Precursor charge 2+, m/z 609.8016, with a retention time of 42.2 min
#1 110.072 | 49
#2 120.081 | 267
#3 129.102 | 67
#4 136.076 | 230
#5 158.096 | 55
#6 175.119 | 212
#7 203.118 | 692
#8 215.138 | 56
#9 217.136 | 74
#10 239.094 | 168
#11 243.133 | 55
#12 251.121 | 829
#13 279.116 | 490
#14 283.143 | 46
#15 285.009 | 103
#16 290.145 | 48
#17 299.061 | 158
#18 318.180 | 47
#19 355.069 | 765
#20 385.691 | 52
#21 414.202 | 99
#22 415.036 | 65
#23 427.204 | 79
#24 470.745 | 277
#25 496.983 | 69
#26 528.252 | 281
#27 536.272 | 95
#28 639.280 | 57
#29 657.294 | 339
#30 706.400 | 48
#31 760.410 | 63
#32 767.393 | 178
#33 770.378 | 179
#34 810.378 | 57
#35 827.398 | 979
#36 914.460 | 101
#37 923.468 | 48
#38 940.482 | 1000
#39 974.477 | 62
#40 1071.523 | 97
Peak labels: H immonium = 110.072; F immonium = 120.081; y1 = 175.119; int. LE-CO = 215.138; int. LE = 243.133; a2 = 251.121; b2 = 279.116; y2 = 290.145; y6^2+ = 385.691; y7^2+ = 414.202; y3 = 427.204; y8^2+ = 470.745; y4 = 528.252; y5-H2O = 639.280; y5 = 657.294; y6 = 770.378; y7-NH3 = 810.378; y7 = 827.398; y8 = 940.482; y9 = 1071.523
Interpretation: FMLGLETHDR
Assignment confidence: firm, 99%
Modifications: none
Chemical formula: C53H83N15O16S
Theoretical neutral mass: 1217.5863 Da
Explained intensity: 64%
Backbone bonds with an ion: 9 of 9
Protein: COP9 signalosome complex subunit 5 (COPS5, Q92905)
Position in protein: 285-294
Taxon: Homo sapiens
Neutral mass: 1217.589 Da
Stretches of unproven order: none

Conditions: Material from Homo sapiens was analysed. Fragmentation mode: HCD.